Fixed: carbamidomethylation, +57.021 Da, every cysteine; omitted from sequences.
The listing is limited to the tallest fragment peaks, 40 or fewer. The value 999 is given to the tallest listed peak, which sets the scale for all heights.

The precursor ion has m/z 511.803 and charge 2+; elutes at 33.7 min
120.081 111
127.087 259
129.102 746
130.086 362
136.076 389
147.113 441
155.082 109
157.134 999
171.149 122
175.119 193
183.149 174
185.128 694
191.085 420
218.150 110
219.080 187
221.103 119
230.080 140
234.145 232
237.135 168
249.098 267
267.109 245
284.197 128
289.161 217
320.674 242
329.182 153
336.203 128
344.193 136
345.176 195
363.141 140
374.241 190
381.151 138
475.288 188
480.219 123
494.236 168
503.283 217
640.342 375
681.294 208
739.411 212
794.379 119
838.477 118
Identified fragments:
mz,ion
129.102,y1-18
130.086,y1-17
147.113,y1
157.134,a2
185.128,b2
237.135,VH internal
249.098,HE-18 internal
267.109,HE internal
284.197,b3
320.674,y5^2
336.203,VVH internal
363.141,HEN-18 internal
374.241,y3
381.151,HEN internal
480.219,VHEN internal
494.236,HENL internal
503.283,y4
640.342,y5
739.411,y6
838.477,y7
Sequence: ALVVHENLK
Certainty: firm
Not ruled out: none close
Share of listed intensity explained: 62% | Cleavages seen: 6 of 8 | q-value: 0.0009 | Specificity: one end was not made by the enzyme | Order not fixed by the main ion series: A1-L2, N7-L8

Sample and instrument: Digestion: trypsin. MS used: Q Exactive.